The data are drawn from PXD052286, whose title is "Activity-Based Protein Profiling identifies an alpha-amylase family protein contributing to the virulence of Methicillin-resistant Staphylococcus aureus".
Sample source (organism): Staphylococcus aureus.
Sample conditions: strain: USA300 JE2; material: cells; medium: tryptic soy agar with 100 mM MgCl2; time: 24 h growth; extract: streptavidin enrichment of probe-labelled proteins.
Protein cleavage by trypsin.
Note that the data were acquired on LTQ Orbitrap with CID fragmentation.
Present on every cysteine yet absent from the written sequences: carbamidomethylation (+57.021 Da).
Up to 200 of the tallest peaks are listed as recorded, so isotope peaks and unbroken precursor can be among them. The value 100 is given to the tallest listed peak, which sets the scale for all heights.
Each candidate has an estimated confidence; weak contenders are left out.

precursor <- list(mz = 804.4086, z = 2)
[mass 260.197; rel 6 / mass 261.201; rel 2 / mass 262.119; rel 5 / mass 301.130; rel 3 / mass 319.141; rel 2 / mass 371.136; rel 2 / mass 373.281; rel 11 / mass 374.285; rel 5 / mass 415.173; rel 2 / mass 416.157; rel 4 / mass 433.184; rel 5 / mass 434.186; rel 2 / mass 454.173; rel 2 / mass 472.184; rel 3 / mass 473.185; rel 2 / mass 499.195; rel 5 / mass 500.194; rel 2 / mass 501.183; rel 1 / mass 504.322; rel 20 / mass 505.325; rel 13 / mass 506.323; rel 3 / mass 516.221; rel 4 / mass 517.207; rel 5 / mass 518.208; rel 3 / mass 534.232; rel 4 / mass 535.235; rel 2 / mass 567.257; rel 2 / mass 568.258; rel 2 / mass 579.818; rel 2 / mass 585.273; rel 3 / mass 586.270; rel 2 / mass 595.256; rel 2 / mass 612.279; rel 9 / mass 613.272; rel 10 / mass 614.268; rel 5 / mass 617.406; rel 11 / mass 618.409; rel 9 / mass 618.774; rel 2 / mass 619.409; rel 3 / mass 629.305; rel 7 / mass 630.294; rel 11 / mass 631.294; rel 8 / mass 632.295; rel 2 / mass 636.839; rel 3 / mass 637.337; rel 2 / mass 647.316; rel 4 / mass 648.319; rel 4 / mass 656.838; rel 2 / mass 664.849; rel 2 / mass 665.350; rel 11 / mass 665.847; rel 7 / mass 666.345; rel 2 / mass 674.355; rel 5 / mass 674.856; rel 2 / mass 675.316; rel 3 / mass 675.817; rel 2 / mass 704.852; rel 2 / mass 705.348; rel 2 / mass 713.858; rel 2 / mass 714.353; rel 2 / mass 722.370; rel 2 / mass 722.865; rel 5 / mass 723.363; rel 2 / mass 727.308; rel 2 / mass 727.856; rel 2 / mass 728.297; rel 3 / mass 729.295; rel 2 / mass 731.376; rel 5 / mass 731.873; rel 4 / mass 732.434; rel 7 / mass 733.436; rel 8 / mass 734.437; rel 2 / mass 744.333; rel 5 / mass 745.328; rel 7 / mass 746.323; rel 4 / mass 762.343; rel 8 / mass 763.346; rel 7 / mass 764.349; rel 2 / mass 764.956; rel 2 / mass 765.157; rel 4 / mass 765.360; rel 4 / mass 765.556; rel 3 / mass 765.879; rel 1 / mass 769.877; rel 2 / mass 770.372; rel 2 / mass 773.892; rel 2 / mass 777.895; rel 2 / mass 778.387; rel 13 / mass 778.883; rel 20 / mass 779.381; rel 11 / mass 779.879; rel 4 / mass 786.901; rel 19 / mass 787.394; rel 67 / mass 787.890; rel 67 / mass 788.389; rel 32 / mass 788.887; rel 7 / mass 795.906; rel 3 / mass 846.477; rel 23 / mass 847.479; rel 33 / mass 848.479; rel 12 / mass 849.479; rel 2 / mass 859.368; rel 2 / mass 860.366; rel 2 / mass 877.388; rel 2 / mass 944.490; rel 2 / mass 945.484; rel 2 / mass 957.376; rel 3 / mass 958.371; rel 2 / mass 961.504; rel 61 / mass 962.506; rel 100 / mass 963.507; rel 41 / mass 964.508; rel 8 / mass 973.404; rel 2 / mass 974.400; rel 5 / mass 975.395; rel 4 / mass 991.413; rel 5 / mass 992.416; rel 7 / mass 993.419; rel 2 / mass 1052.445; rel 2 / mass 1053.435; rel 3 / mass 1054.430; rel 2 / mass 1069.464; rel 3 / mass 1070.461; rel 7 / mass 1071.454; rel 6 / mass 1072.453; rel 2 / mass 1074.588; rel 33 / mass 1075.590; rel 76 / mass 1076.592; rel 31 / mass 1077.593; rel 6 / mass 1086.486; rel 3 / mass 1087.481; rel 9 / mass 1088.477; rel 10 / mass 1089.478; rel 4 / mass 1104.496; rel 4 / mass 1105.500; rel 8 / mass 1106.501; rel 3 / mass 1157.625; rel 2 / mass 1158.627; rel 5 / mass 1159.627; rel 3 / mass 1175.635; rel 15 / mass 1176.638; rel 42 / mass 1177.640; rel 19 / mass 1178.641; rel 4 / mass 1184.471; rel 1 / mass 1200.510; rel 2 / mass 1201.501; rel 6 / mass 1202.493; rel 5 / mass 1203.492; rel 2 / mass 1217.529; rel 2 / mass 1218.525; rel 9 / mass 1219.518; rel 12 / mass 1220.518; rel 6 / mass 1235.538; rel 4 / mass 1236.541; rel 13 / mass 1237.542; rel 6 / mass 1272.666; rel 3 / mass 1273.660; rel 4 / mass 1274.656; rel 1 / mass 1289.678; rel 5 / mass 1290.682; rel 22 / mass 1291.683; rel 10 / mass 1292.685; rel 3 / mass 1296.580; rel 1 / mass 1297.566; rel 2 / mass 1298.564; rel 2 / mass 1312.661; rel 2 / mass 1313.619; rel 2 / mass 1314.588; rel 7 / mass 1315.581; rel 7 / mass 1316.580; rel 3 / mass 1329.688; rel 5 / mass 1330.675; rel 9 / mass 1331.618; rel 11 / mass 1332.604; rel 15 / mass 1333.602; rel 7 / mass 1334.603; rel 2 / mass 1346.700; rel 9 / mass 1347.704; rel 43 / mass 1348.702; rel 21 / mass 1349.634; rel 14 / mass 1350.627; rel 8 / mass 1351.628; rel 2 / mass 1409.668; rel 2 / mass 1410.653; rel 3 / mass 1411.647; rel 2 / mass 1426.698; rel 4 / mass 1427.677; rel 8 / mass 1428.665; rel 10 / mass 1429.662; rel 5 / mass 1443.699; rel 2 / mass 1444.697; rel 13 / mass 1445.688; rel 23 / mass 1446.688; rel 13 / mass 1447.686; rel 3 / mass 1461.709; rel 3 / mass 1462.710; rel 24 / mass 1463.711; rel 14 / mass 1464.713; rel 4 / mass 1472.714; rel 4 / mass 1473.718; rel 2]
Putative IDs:
* FNGNTLDNDIMLIK - secure, 99%
Mods: none | Calculated monoisotopic mass: 1606.8025 Da | Precursor mass error: +0.1 ppm | Intensity explained: 22% | Bond coverage: 12 of 13 | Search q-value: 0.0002 | Protein: Trypsin (P00761) | Observed mass: 1606.803 Da | Peptide ends: one end was not made by the enzyme
Explained peaks:
260.197: y2
261.201: y2 isotope
262.119: b2
301.130: b3-H2O
319.141: b3
373.281: y3
374.285: y3 isotope
415.173: b4-H2O
416.157: b4-NH3
433.184: b4
434.186: b4 isotope
504.322: y4
505.325: y4 isotope
516.221: b5-H2O
517.207: b5-NH3
518.208: b5-NH3 isotope
534.232: b5
535.235: b5 isotope
617.406: y5
618.409: y5 isotope
619.409: y5 2nd isotope
629.305: b6-H2O
630.294: b6-NH3
631.294: b6-NH3 isotope
632.295: b6-NH3 2nd isotope
647.316: b6
648.319: b6 isotope
664.849: y12-H2O^2+
732.434: y6
744.333: b7-H2O
762.343: b7
763.346: b7 isotope
764.349: b7 2nd isotope
846.477: y7
961.504: y8
973.404: b9-H2O
991.413: b9
1074.588: y9
1086.486: b10-H2O
1104.496: b10
1157.625: y10-H2O
1175.635: y10
1217.529: b11-H2O
1235.538: b11
1289.678: y11
1346.700: y12
1443.699: b13-H2O
1461.709: b13